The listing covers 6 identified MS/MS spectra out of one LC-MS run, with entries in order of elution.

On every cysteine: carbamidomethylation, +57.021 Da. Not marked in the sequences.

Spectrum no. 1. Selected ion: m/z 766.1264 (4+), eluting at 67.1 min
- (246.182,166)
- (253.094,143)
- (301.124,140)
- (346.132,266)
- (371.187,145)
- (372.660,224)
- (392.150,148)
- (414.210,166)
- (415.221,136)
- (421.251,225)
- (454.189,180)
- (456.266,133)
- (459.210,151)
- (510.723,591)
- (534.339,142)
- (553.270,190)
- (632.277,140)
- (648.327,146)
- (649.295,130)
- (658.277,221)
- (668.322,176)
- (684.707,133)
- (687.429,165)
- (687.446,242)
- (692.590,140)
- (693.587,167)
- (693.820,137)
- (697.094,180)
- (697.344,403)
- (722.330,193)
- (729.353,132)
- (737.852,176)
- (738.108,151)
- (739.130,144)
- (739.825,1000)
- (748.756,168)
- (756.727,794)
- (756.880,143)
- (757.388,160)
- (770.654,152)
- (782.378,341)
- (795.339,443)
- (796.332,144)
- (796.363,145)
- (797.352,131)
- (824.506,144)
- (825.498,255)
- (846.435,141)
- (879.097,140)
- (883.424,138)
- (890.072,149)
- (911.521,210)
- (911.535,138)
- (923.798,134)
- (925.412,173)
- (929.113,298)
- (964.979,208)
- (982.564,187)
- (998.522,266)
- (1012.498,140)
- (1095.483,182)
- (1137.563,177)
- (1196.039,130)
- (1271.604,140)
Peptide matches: {"LYHEDHPQLSEEIQCSLASHIQSLVK": 0.99}
Chemical formula: C133H209N37O44S | Precursor error: -6.8 ppm | Backbone bonds with an ion: 14 of 25 | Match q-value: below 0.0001 | Protein: WD repeat- and FYVE domain-containing protein 4 (WDFY4, Q6ZS81) | Position in protein: 844-869
Labelled peaks:
- (246.182,166) "y2"
- (253.094,143) "n/a"
- (301.124,140) "n/a"
- (346.132,266) "n/a"
- (371.187,145) "int(EIQ)"
- (372.660,224) "n/a"
- (392.150,148) "n/a"
- (414.210,166) "b3"
- (415.221,136) "n/a"
- (421.251,225) "n/a"
- (454.189,180) "n/a"
- (456.266,133) "y8 2+"
- (459.210,151) "n/a"
- (510.723,591) "b8 2+"
- (534.339,142) "n/a"
- (553.270,190) "n/a"
- (632.277,140) "n/a"
- (648.327,146) "n/a"
- (649.295,130) "n/a"
- (658.277,221) "b5"
- (668.322,176) "n/a"
- (684.707,133) "n/a"
- (687.429,165) "n/a"
- (687.446,242) "y6"
- (692.590,140) "n/a"
- (693.587,167) "n/a"
- (693.820,137) "n/a"
- (697.094,180) "y24 4+"
- (697.344,403) "y24 4+ 13C"
- (722.330,193) "n/a"
- (729.353,132) "n/a"
- (737.852,176) "y25 4+"
- (738.108,151) "y25 4+ 13C"
- (739.130,144) "n/a"
- (739.825,1000) "b12 2+"
- (748.756,168) "n/a"
- (756.727,794) "n/a"
- (756.880,143) "n/a"
- (757.388,160) "n/a"
- (770.654,152) "n/a"
- (782.378,341) "n/a"
- (795.339,443) "b6"
- (796.332,144) "n/a"
- (796.363,145) "b13 2+"
- (797.352,131) "n/a"
- (824.506,144) "y7"
- (825.498,255) "n/a"
- (846.435,141) "n/a"
- (879.097,140) "n/a"
- (883.424,138) "y23 3+"
- (890.072,149) "n/a"
- (911.521,210) "n/a"
- (911.535,138) "y8"
- (923.798,134) "n/a"
- (925.412,173) "n/a"
- (929.113,298) "y24 3+"
- (964.979,208) "y17 2+"
- (982.564,187) "y9"
- (998.522,266) "n/a"
- (1012.498,140) "n/a"
- (1095.483,182) "n/a"
- (1137.563,177) "n/a"
- (1196.039,130) "n/a"
- (1271.604,140) "n/a"

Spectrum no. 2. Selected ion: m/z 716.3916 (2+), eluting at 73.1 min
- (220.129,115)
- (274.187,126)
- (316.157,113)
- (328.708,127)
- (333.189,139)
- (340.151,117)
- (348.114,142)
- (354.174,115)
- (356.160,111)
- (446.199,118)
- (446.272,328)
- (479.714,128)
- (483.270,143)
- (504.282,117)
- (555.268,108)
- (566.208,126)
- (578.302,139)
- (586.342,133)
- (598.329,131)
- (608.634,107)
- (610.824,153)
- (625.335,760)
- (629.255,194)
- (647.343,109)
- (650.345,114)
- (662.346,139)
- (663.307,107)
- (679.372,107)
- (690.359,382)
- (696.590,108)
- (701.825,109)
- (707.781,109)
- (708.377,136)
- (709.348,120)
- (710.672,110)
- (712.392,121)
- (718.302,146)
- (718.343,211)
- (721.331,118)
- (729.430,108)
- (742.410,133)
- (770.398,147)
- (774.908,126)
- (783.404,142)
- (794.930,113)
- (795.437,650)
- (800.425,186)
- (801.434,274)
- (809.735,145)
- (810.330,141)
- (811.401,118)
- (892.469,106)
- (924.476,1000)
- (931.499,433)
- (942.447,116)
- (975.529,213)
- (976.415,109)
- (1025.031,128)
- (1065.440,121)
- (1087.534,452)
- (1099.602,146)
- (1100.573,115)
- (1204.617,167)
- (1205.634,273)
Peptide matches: {"KVCIGLEWLWK": 0.90}
Chemical formula: C69H106N16O15S | Precursor error: -4.0 ppm | Backbone bonds with an ion: 5 of 10 | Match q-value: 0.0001 | Protein: Choline dehydrogenase, mitochondrial (CHDH, Q8NE62) | Position in protein: 361-371
Labelled peaks:
- (220.129,115) "n/a"
- (274.187,126) "n/a"
- (316.157,113) "n/a"
- (328.708,127) "n/a"
- (333.189,139) "y2"
- (340.151,117) "n/a"
- (348.114,142) "n/a"
- (354.174,115) "n/a"
- (356.160,111) "n/a"
- (446.199,118) "n/a"
- (446.272,328) "y3"
- (479.714,128) "n/a"
- (483.270,143) "b4-H2O"
- (504.282,117) "n/a"
- (555.268,108) "n/a"
- (566.208,126) "n/a"
- (578.302,139) "n/a"
- (586.342,133) "n/a"
- (598.329,131) "n/a"
- (608.634,107) "n/a"
- (610.824,153) "n/a"
- (625.335,760) "n/a"
- (629.255,194) "n/a"
- (647.343,109) "n/a"
- (650.345,114) "n/a"
- (662.346,139) "n/a"
- (663.307,107) "n/a"
- (679.372,107) "n/a"
- (690.359,382) "n/a"
- (696.590,108) "n/a"
- (701.825,109) "n/a"
- (707.781,109) "n/a"
- (708.377,136) "n/a"
- (709.348,120) "n/a"
- (710.672,110) "n/a"
- (712.392,121) "n/a"
- (718.302,146) "n/a"
- (718.343,211) "n/a"
- (721.331,118) "n/a"
- (729.430,108) "n/a"
- (742.410,133) "n/a"
- (770.398,147) "n/a"
- (774.908,126) "n/a"
- (783.404,142) "b7-NH3"
- (794.930,113) "n/a"
- (795.437,650) "n/a"
- (800.425,186) "b7"
- (801.434,274) "n/a"
- (809.735,145) "n/a"
- (810.330,141) "n/a"
- (811.401,118) "n/a"
- (892.469,106) "n/a"
- (924.476,1000) "n/a"
- (931.499,433) "y7"
- (942.447,116) "n/a"
- (975.529,213) "n/a"
- (976.415,109) "n/a"
- (1025.031,128) "n/a"
- (1065.440,121) "n/a"
- (1087.534,452) "n/a"
- (1099.602,146) "b9"
- (1100.573,115) "n/a"
- (1204.617,167) "y9"
- (1205.634,273) "n/a"

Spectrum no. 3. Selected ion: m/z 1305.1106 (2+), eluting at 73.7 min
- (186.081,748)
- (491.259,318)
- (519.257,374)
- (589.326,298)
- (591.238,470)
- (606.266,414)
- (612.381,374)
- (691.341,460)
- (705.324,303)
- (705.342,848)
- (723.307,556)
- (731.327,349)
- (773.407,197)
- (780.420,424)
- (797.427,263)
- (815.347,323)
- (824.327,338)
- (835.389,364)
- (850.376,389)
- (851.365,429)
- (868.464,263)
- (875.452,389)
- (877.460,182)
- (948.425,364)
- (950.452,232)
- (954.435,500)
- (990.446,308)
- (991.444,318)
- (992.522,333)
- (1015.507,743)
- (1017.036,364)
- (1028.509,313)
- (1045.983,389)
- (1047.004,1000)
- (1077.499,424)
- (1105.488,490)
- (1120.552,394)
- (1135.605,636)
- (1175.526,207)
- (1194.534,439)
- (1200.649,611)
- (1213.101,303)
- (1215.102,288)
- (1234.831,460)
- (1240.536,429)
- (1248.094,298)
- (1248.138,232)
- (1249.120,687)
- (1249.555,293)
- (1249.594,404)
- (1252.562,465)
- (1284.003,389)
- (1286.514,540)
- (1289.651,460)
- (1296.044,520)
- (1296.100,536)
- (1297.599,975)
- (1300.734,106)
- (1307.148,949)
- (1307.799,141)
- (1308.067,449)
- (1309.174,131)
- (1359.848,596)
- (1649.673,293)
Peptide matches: {"GQVYAWGLDSDGQLGLVGSEECIR": 0.90}
Chemical formula: C112H173N31O39S | Precursor error: -6.2 ppm | Backbone bonds with an ion: 6 of 23 | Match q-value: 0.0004 | Protein: Probable E3 ubiquitin-protein ligase HERC4 (HERC4, Q5GLZ8) | Position in protein: 103-126
Labelled peaks:
- (186.081,748) "n/a"
- (491.259,318) "n/a"
- (519.257,374) "b5"
- (589.326,298) "n/a"
- (591.238,470) "n/a"
- (606.266,414) "n/a"
- (612.381,374) "n/a"
- (691.341,460) "n/a"
- (705.324,303) "n/a"
- (705.342,848) "b6"
- (723.307,556) "n/a"
- (731.327,349) "n/a"
- (773.407,197) "n/a"
- (780.420,424) "n/a"
- (797.427,263) "n/a"
- (815.347,323) "n/a"
- (824.327,338) "n/a"
- (835.389,364) "n/a"
- (850.376,389) "y7"
- (851.365,429) "n/a"
- (868.464,263) "n/a"
- (875.452,389) "b8"
- (877.460,182) "n/a"
- (948.425,364) "n/a"
- (950.452,232) "n/a"
- (954.435,500) "n/a"
- (990.446,308) "n/a"
- (991.444,318) "n/a"
- (992.522,333) "n/a"
- (1015.507,743) "n/a"
- (1017.036,364) "n/a"
- (1028.509,313) "n/a"
- (1045.983,389) "y19 2+"
- (1047.004,1000) "n/a"
- (1077.499,424) "b10"
- (1105.488,490) "n/a"
- (1120.552,394) "n/a"
- (1135.605,636) "n/a"
- (1175.526,207) "n/a"
- (1194.534,439) "n/a"
- (1200.649,611) "n/a"
- (1213.101,303) "n/a"
- (1215.102,288) "n/a"
- (1234.831,460) "n/a"
- (1240.536,429) "n/a"
- (1248.094,298) "n/a"
- (1248.138,232) "n/a"
- (1249.120,687) "n/a"
- (1249.555,293) "b12"
- (1249.594,404) "n/a"
- (1252.562,465) "n/a"
- (1284.003,389) "n/a"
- (1286.514,540) "n/a"
- (1289.651,460) "n/a"
- (1296.044,520) "n/a"
- (1296.100,536) "parent-H2O 2+"
- (1297.599,975) "n/a"
- (1300.734,106) "n/a"
- (1307.148,949) "n/a"
- (1307.799,141) "n/a"
- (1308.067,449) "n/a"
- (1309.174,131) "n/a"
- (1359.848,596) "n/a"
- (1649.673,293) "n/a"

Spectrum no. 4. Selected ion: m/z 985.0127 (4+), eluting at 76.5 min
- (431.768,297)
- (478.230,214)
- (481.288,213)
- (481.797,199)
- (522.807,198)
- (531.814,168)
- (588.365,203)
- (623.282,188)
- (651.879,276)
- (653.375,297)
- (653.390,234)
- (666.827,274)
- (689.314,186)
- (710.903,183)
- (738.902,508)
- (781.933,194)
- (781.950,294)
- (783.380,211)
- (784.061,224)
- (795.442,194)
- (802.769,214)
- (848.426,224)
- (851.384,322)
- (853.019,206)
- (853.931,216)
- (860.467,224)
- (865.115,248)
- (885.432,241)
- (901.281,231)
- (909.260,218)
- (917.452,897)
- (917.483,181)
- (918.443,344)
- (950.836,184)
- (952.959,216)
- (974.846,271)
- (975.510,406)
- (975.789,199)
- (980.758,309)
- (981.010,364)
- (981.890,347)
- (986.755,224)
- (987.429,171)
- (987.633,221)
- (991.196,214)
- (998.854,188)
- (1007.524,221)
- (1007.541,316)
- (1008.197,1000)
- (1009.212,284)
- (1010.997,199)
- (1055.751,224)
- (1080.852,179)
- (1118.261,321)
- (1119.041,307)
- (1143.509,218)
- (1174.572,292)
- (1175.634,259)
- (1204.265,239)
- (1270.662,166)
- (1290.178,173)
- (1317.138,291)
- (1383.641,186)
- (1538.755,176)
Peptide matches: {"SIKPTHVVVTLEDGIIGCIHASHILDDVPEGTSPTTK": 0.90}
Chemical formula: C172H282N46O57S | Precursor error: -2.2 ppm | Backbone bonds with an ion: 9 of 36 | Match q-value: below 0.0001 | Protein: Protein RRP5 homolog (PDCD11, Q14690) | Position in protein: 1045-1081
Labelled peaks:
- (431.768,297) "b8 2+"
- (478.230,214) "n/a"
- (481.288,213) "b9 2+"
- (481.797,199) "n/a"
- (522.807,198) "b10-H2O 2+"
- (531.814,168) "b10 2+"
- (588.365,203) "b11 2+"
- (623.282,188) "n/a"
- (651.879,276) "n/a"
- (653.375,297) "n/a"
- (653.390,234) "n/a"
- (666.827,274) "n/a"
- (689.314,186) "n/a"
- (710.903,183) "n/a"
- (738.902,508) "b14 2+"
- (781.933,194) "n/a"
- (781.950,294) "n/a"
- (783.380,211) "y22 3+"
- (784.061,224) "n/a"
- (795.442,194) "b15 2+"
- (802.769,214) "n/a"
- (848.426,224) "n/a"
- (851.384,322) "n/a"
- (853.019,206) "n/a"
- (853.931,216) "n/a"
- (860.467,224) "n/a"
- (865.115,248) "n/a"
- (885.432,241) "n/a"
- (901.281,231) "n/a"
- (909.260,218) "n/a"
- (917.452,897) "y9"
- (917.483,181) "n/a"
- (918.443,344) "n/a"
- (950.836,184) "n/a"
- (952.959,216) "y18 2+"
- (974.846,271) "n/a"
- (975.510,406) "n/a"
- (975.789,199) "n/a"
- (980.758,309) "parent-NH3 4+"
- (981.010,364) "parent-NH3 4+ 13C"
- (981.890,347) "n/a"
- (986.755,224) "n/a"
- (987.429,171) "n/a"
- (987.633,221) "n/a"
- (991.196,214) "n/a"
- (998.854,188) "n/a"
- (1007.524,221) "n/a"
- (1007.541,316) "b28 3+"
- (1008.197,1000) "n/a"
- (1009.212,284) "n/a"
- (1010.997,199) "n/a"
- (1055.751,224) "n/a"
- (1080.852,179) "n/a"
- (1118.261,321) "n/a"
- (1119.041,307) "n/a"
- (1143.509,218) "n/a"
- (1174.572,292) "y22 2+"
- (1175.634,259) "n/a"
- (1204.265,239) "n/a"
- (1270.662,166) "n/a"
- (1290.178,173) "n/a"
- (1317.138,291) "y25 2+"
- (1383.641,186) "n/a"
- (1538.755,176) "n/a"

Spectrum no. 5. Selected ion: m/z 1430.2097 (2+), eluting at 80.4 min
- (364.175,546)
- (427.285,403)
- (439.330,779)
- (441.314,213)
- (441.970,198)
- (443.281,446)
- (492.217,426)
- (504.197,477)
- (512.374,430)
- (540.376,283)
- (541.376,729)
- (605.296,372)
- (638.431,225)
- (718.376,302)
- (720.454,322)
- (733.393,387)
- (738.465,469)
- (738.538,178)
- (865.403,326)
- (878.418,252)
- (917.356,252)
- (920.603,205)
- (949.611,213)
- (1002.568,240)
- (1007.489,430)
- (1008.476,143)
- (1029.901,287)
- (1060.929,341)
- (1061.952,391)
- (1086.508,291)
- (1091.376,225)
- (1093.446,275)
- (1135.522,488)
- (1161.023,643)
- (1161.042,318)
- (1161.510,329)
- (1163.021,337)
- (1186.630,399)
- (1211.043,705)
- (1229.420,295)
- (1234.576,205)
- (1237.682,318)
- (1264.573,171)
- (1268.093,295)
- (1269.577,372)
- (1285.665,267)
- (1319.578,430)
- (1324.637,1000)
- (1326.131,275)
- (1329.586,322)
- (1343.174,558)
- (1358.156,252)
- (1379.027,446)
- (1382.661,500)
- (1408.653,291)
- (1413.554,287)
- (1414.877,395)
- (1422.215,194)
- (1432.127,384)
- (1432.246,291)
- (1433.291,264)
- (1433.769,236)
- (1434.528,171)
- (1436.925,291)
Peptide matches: {"VILITPTPLCETAWEEQCIIQGCK": 0.90}
Chemical formula: C125H203N31O39S3 | Precursor error: +1.1 ppm | Backbone bonds with an ion: 9 of 23 | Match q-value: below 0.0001 | Protein: Isoamyl acetate-hydrolyzing esterase 1 homolog (IAH1, Q2TAA2) | Position in protein: 128-151
Labelled peaks:
- (364.175,546) "n/a"
- (427.285,403) "n/a"
- (439.330,779) "b4"
- (441.314,213) "n/a"
- (441.970,198) "n/a"
- (443.281,446) "n/a"
- (492.217,426) "y4"
- (504.197,477) "n/a"
- (512.374,430) "n/a"
- (540.376,283) "b5"
- (541.376,729) "n/a"
- (605.296,372) "y5"
- (638.431,225) "n/a"
- (718.376,302) "n/a"
- (720.454,322) "b7-H2O"
- (733.393,387) "n/a"
- (738.465,469) "b7"
- (738.538,178) "n/a"
- (865.403,326) "n/a"
- (878.418,252) "y7"
- (917.356,252) "n/a"
- (920.603,205) "n/a"
- (949.611,213) "n/a"
- (1002.568,240) "n/a"
- (1007.489,430) "n/a"
- (1008.476,143) "n/a"
- (1029.901,287) "n/a"
- (1060.929,341) "n/a"
- (1061.952,391) "n/a"
- (1086.508,291) "n/a"
- (1091.376,225) "n/a"
- (1093.446,275) "n/a"
- (1135.522,488) "y9"
- (1161.023,643) "n/a"
- (1161.042,318) "n/a"
- (1161.510,329) "n/a"
- (1163.021,337) "n/a"
- (1186.630,399) "n/a"
- (1211.043,705) "y20 2+"
- (1229.420,295) "n/a"
- (1234.576,205) "n/a"
- (1237.682,318) "b11"
- (1264.573,171) "y10"
- (1268.093,295) "n/a"
- (1269.577,372) "n/a"
- (1285.665,267) "n/a"
- (1319.578,430) "n/a"
- (1324.637,1000) "n/a"
- (1326.131,275) "n/a"
- (1329.586,322) "n/a"
- (1343.174,558) "n/a"
- (1358.156,252) "n/a"
- (1379.027,446) "n/a"
- (1382.661,500) "n/a"
- (1408.653,291) "n/a"
- (1413.554,287) "n/a"
- (1414.877,395) "n/a"
- (1422.215,194) "n/a"
- (1432.127,384) "n/a"
- (1432.246,291) "n/a"
- (1433.291,264) "n/a"
- (1433.769,236) "n/a"
- (1434.528,171) "n/a"
- (1436.925,291) "n/a"

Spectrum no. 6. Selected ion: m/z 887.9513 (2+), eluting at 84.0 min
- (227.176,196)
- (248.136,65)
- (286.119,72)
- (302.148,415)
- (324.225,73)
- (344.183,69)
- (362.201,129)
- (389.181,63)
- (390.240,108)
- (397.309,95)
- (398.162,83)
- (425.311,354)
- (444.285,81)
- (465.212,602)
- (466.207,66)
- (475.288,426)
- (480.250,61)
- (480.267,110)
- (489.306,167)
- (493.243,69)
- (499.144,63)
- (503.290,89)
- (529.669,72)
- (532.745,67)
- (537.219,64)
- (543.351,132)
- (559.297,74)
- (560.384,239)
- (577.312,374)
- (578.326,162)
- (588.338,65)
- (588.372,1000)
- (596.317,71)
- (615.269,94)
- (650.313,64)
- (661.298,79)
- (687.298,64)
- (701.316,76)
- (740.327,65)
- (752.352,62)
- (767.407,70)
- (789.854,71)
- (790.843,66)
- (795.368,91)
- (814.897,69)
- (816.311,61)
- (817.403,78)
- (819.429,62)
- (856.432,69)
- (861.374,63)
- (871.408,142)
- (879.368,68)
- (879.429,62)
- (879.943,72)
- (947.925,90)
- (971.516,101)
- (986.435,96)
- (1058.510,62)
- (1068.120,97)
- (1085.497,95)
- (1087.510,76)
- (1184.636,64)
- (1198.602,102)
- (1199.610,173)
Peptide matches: {"HAELCFLDVIPFWK": 0.90}
Chemical formula: C86H123N19O20S | Precursor error: -1.8 ppm | Backbone bonds with an ion: 7 of 13 | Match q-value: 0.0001 | Protein: DNA dC->dU-editing enzyme APOBEC-3G (APOBEC3G, Q9HC16) | Position in protein: 257-270
Labelled peaks:
- (227.176,196) "n/a"
- (248.136,65) "n/a"
- (286.119,72) "n/a"
- (302.148,415) "n/a"
- (324.225,73) "n/a"
- (344.183,69) "n/a"
- (362.201,129) "n/a"
- (389.181,63) "n/a"
- (390.240,108) "n/a"
- (397.309,95) "n/a"
- (398.162,83) "n/a"
- (425.311,354) "n/a"
- (444.285,81) "n/a"
- (465.212,602) "n/a"
- (466.207,66) "n/a"
- (475.288,426) "n/a"
- (480.250,61) "n/a"
- (480.267,110) "y3"
- (489.306,167) "n/a"
- (493.243,69) "n/a"
- (499.144,63) "n/a"
- (503.290,89) "n/a"
- (529.669,72) "n/a"
- (532.745,67) "n/a"
- (537.219,64) "n/a"
- (543.351,132) "n/a"
- (559.297,74) "y4-H2O"
- (560.384,239) "n/a"
- (577.312,374) "y4"
- (578.326,162) "n/a"
- (588.338,65) "n/a"
- (588.372,1000) "n/a"
- (596.317,71) "n/a"
- (615.269,94) "n/a"
- (650.313,64) "n/a"
- (661.298,79) "n/a"
- (687.298,64) "n/a"
- (701.316,76) "n/a"
- (740.327,65) "b6-H2O"
- (752.352,62) "n/a"
- (767.407,70) "n/a"
- (789.854,71) "n/a"
- (790.843,66) "n/a"
- (795.368,91) "n/a"
- (814.897,69) "b13 2+"
- (816.311,61) "n/a"
- (817.403,78) "n/a"
- (819.429,62) "y13 2+"
- (856.432,69) "n/a"
- (861.374,63) "n/a"
- (871.408,142) "b7"
- (879.368,68) "n/a"
- (879.429,62) "parent-NH3 2+"
- (879.943,72) "n/a"
- (947.925,90) "n/a"
- (971.516,101) "n/a"
- (986.435,96) "b8"
- (1058.510,62) "n/a"
- (1068.120,97) "n/a"
- (1085.497,95) "b9"
- (1087.510,76) "n/a"
- (1184.636,64) "n/a"
- (1198.602,102) "b10"
- (1199.610,173) "n/a"

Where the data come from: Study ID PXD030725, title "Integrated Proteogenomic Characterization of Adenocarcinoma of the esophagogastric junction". Species: Homo sapiens. Sample conditions: material: esophagogastric junction tissue. Peptides were generated by digestion with trypsin. Instrument = autoflex.